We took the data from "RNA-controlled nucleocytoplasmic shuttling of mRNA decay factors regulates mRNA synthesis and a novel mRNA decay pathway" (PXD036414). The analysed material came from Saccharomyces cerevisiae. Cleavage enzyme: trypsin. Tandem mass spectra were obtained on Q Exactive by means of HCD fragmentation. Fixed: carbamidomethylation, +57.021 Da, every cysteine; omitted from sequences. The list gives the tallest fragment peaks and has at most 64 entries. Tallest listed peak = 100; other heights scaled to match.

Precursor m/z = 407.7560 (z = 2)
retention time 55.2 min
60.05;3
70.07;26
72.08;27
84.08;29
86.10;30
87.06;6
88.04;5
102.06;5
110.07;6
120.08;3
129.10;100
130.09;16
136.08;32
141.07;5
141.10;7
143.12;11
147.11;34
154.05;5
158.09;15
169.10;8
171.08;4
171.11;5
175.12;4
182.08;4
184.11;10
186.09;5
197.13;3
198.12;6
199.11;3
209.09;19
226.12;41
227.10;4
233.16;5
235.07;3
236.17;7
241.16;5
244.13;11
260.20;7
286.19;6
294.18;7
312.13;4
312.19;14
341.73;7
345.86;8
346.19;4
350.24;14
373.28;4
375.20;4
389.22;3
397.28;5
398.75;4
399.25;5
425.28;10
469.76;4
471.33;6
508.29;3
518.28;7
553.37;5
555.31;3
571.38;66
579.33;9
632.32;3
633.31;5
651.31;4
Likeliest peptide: DKPTLIK
Reliability: 80%
Alternatives: DKPTIIK, 20%
The I/L forms fit the peaks equally well.
What each peak is (top candidate): immonium P at 70.07, immonium K-NH3 at 84.08, immonium L/I at 86.10, a1 at 88.04, y1-H2O at 129.10, y1-NH3 at 130.09, y1 at 147.11, b2-H2O at 226.12, b2-NH3 at 227.10, b2 at 244.13, y2 at 260.20, y5++ at 286.19, internal PTL-H2O at 294.18, internal PTL at 312.19, y6-NH3++ at 341.73, y6++ at 350.24, y3 at 373.28, parent-H2O++ at 398.75, internal PTLI at 425.28, y5-H2O at 553.37, b5 at 555.31, y5 at 571.38